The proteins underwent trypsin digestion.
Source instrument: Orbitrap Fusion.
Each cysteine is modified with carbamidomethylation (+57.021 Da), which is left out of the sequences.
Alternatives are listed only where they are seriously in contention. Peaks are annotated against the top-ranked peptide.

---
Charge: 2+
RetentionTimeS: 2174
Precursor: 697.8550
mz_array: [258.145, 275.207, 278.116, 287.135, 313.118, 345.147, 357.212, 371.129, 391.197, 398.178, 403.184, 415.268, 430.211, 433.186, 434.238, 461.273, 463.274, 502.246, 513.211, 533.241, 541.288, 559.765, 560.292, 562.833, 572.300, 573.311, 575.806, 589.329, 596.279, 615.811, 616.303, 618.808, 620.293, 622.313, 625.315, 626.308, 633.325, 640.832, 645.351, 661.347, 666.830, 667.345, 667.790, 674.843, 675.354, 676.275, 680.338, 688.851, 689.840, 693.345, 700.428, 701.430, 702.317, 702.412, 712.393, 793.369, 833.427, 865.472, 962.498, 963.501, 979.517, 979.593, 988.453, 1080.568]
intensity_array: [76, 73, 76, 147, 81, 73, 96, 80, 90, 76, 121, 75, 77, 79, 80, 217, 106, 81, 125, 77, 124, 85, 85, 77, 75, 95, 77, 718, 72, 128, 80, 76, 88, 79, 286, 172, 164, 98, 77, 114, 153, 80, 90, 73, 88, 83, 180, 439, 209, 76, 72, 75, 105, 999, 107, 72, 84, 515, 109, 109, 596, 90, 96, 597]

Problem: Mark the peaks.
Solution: y(4) (461.273), y(5) (589.329), y(6) (702.412), y(7) (865.472), y(8) (979.517), y(9) (1080.568), y(5)-NH3 (572.300), y(8)-NH3 (962.498), y(10)-NH3(2+) (625.315), b(4)-H2O (398.178), b(5)-NH3 (513.211), b(6)-NH3 (676.275), prec-H2O(2+) (688.851), int NYI (391.197), y(8)-NH3 iso1 (963.501)

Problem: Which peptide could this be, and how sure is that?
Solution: GAWTNYIQNSLK (prob. 99%)

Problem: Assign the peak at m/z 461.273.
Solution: For m/z 461.273, the assignment is y(4): the last 4 residues (NSLK), charge 1+.

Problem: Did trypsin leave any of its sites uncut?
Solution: None present.

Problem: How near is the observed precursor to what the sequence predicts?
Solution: Compared with the calculated m/z (697.8568), the error amounts to -2.6 ppm.

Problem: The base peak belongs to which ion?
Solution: Ion y(6) is the peak at m/z 702.412: the last 6 residues (IQNSLK), charge 1+.